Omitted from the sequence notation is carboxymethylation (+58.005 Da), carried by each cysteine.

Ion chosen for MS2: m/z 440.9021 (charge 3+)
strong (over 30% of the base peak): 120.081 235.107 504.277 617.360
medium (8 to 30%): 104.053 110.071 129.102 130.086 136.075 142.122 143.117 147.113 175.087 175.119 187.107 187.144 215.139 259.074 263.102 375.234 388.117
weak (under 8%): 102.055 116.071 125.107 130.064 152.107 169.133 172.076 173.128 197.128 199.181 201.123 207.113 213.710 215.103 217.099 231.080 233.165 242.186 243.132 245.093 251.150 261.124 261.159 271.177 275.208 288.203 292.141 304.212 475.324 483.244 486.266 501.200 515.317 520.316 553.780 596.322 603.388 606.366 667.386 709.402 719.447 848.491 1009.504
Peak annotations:
| m/z | ion |
|---|---|
| 147.113 | y1+ |
| 275.208 | y2+ |
| 475.324 | y4+ |
| 606.366 | y5+ |
| 719.447 | y6+ |
| 848.491 | y7+ |
| 1009.504 | y8+ |
| 553.780 | y9++ |
| 215.139 | b2+ |
| 129.102 | y1-H2O+ |
| 130.086 | y1-NH3+ |
| 197.128 | b2-H2O+ |
| 187.144 | a2+ |
| 102.055 | immonium E |
| 104.053 | immonium M |
Putative peptide: LTPCEIMSLKK - 99%
Modified residues: only the fixed ones
Bond coverage: 8 of 10
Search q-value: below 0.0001
Protein match: Transcription factor A, mitochondrial (TFAM, F6QBQ9)
Location: 121-131
Taxon: Callithrix jacchus
Residues the ladder does not order: L1-T2, S8-L9

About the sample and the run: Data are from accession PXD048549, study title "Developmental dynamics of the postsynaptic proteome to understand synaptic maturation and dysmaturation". The study covers Callithrix jacchus and Mus musculus. Conditions of this sample: health: normal; time: adult; extract: postsynaptic density fraction. Digestion: trypsin. MS/MS on Q Exactive HF-X, fragmentation by HCD.